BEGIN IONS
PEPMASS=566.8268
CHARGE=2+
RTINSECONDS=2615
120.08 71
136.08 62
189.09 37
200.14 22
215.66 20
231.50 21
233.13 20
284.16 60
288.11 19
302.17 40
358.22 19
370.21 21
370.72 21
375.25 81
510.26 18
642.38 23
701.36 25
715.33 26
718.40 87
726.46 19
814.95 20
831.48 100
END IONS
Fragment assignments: 375.25 -> y3+ +PPR[Label:13C(6)], 718.40 -> y6+ +NTQ, 831.48 -> y7+ +L, 189.09 -> b2+ +TS, 302.17 -> b3+ +L, 358.22 -> y3-NH3+, 701.36 -> y6-NH3+, 284.16 -> b3-H2O+
Rank 1: TSLLNTQPPR[Label:13C(6)]
Confidence: moderate, 80%
Also possible: none of these [very weak, 20%]
Neutral mass: 1131.639 Da

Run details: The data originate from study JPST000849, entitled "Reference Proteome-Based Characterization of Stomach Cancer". Taxon: Homo sapiens. Quantitative proteomic characterization of stomach (gastric) cancer cell lines using a SILAC-labelled reference proteome as an internal standard. Several gastric cancer cell lines (SNU-1, SNU-5, SNU-16, MKN-45, MKN-74) were analysed with replicates and peptide fractionation. Recorded for this sample: strain: MKN-74; material: cells; health: stomach cancer; fraction: fraction 7. Digestion enzyme: trypsin. Recorded with HCD fragmentation (instrument: Q Exactive).